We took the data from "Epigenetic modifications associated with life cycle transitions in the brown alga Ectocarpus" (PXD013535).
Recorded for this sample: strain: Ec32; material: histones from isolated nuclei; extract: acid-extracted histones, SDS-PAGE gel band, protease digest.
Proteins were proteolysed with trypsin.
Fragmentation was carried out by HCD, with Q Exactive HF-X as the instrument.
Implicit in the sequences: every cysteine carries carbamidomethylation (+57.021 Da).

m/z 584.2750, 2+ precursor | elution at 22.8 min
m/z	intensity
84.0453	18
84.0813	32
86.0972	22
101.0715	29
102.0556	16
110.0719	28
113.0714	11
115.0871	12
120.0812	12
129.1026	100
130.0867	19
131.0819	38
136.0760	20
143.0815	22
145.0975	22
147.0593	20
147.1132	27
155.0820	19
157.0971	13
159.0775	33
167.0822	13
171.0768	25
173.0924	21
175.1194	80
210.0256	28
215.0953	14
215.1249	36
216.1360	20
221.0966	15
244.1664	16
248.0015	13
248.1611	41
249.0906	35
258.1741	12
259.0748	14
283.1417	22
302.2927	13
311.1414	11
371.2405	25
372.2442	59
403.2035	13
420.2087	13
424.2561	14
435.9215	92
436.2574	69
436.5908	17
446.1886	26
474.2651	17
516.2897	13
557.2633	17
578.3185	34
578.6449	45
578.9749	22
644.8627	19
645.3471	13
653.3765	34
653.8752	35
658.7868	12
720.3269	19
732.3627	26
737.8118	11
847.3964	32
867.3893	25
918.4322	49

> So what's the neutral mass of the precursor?
1166.535 Da = 2 × (m/z − 1.00728).

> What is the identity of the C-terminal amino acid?
Lysine (K).

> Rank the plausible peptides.
ATQFYHGDTK (confidence 0.99)

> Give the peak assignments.
- y1, 147.11
- y2, 248.16
- y4, 420.21
- y5, 557.26
- y6, 720.33
- y7, 867.39
- b2, 173.09
- y1-H2O, 129.10
- y1-NH3, 130.09
- b2-H2O, 155.08
- b3-H2O, 283.14
- a2, 145.10
- immonium Q-NH3, 84.05
- immonium K-NH3, 84.08
- immonium Q, 101.07
- immonium H, 110.07
- immonium F, 120.08
- immonium Y, 136.08

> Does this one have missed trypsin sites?
There are none.

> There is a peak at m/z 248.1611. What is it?
m/z 248.1611 = y2; the last 2 residues (TK), charge 1+.

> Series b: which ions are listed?
b2.